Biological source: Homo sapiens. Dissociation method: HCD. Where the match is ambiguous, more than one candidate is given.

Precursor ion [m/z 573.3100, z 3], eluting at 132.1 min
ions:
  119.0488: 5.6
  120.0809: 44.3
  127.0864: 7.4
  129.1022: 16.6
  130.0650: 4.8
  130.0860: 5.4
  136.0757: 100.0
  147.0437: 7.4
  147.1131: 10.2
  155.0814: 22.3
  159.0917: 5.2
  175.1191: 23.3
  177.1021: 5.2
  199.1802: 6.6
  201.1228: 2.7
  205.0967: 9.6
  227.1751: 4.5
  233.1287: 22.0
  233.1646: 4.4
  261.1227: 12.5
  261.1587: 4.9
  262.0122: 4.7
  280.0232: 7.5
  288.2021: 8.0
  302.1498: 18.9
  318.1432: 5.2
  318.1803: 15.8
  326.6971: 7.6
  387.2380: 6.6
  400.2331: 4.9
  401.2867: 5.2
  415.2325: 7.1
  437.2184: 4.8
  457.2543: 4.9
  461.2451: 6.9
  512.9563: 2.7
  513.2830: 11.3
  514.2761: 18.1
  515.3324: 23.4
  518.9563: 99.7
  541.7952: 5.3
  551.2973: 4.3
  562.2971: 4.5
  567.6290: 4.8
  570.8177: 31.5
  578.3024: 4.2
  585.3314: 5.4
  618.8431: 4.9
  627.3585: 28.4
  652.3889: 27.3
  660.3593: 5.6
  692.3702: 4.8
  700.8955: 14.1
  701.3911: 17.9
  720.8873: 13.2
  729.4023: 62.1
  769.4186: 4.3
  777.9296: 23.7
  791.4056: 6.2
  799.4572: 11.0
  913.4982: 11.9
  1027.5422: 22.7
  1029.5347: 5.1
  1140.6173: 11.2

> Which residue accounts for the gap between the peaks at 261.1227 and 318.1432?
Observed 57.0205, residue mass 57.0215, matched to glycine (G).

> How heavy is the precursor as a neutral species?
1716.908 Da, the result of (m/z minus 1.00728) times 3.

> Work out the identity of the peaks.
175.1191,y1 +R
288.2021,y2 +L
401.2867,y3 +L
515.3324,y4 +N
652.3889,y5 +H
326.6971,y5++
799.4572,y6 +F
400.2331,y6++
913.4982,y7 +N
457.2543,y7++
1027.5422,y8 +N
514.2761,y8++
1140.6173,y9 +L
570.8177,y9++
627.3585,y10++ +L
700.8955,y11++ +F
729.4023,y12++ +G
777.9296,y13++ +P
518.9563,y13+++
261.1227,b2 +YP
318.1432,b3 +G
578.3024,b5 +FL
318.1803,y5-NH3++
562.2971,y9-NH3++
618.8431,y10-NH3++
720.8873,y12-NH3++
769.4186,y13-NH3++
233.1287,a2
567.6290,parent-NH3+++
127.0864,internal PG-CO
155.0814,internal PG
177.1021,internal GF-CO
199.1802,internal LL-CO
205.0967,internal GF
227.1751,internal LL
233.1646,internal FL-CO
261.1587,internal FL
302.1498,internal PGF
415.2325,internal PGFL
120.0809,imm(F)
136.0757,imm(Y)
701.3911,y11++ 13C

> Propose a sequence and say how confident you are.
1. YPGFLLNNFHNLLR (99%)